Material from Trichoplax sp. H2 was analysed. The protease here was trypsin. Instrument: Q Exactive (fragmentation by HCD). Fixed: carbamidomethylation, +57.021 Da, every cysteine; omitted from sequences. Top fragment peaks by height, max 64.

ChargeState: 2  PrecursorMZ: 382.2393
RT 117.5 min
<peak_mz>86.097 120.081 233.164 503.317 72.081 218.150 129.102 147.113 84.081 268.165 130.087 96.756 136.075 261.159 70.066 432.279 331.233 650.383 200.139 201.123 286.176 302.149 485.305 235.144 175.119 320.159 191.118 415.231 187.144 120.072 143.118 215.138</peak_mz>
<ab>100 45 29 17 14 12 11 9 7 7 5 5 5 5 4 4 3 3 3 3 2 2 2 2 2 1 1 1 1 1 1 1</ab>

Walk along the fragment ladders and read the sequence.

Precursor at m/z 382.2393 and 2+, hence neutral mass 762.464 Da.

y ions read from the C-terminal end; the starting point is water plus a proton (19.018):
y1 147.113: +128.095 = K
y2 218.150: +71.037 = A
y3 331.233: +113.083 = L/I
y4 432.279: +101.046 = T
y5 503.317: +71.038 = A
y6 650.383: +147.066 = F
Final y -> MH+: 113.09 = L/I

The sequence assigned to this spectrum is LFATIAK, and its computed mass is 762.464 Da. Note that the steps do not separate L from I.

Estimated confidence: very high, 98%
Peak labels: {"84.081": "immonium K-NH3", "86.097": "immonium L/I", "120.081": "immonium F", "129.102": "y1-H2O", "130.087": "y1-NH3", "147.113": "y1", "187.144": "int TI-CO", "200.139": "y2-H2O", "201.123": "y2-NH3", "215.138": "int TI", "218.150": "y2", "233.164": "a2", "261.159": "b2", "268.165": "int ATI-H2O", "286.176": "int ATI", "302.149": "int FAT-H2O", "320.159": "int FAT", "331.233": "y3", "415.231": "b4-H2O", "432.279": "y4", "485.305": "y5-H2O", "503.317": "y5", "650.383": "y6"}